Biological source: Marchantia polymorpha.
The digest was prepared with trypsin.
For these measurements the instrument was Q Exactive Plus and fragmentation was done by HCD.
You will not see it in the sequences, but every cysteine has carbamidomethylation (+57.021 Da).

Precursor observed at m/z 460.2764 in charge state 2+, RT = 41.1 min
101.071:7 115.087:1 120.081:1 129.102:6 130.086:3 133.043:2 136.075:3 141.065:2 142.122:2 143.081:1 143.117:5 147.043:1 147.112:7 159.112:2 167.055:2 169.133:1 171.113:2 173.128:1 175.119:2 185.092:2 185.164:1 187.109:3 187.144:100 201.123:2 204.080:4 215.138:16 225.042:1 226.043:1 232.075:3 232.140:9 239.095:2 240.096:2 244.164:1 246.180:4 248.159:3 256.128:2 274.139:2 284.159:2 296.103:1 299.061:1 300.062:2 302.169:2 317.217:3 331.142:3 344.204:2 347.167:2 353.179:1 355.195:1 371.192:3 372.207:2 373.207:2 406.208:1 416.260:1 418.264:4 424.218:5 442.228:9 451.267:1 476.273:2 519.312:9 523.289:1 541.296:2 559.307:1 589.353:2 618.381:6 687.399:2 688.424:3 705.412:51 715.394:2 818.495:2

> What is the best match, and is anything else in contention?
{"TLSVTTAVK": "firm"}

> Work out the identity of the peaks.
{"147.112": "y1", "246.180": "y2", "317.217": "y3", "418.264": "y4", "519.312": "y5", "618.381": "y6", "705.412": "y7", "818.495": "y8", "215.138": "b2", "302.169": "b3", "129.102": "y1-H2O", "130.086": "y1-NH3", "201.123": "y4-NH3++", "687.399": "y7-H2O", "344.204": "y7-H2O++", "284.159": "b3-H2O", "187.144": "a2", "451.267": "p-H2O++", "143.117": "int(AV-CO)", "159.112": "int(SV-CO)", "171.113": "int(AV)", "187.109": "int(SV)", "256.128": "int(TTA-H2O)", "274.139": "int(TTA)", "373.207": "int(VTTA)"}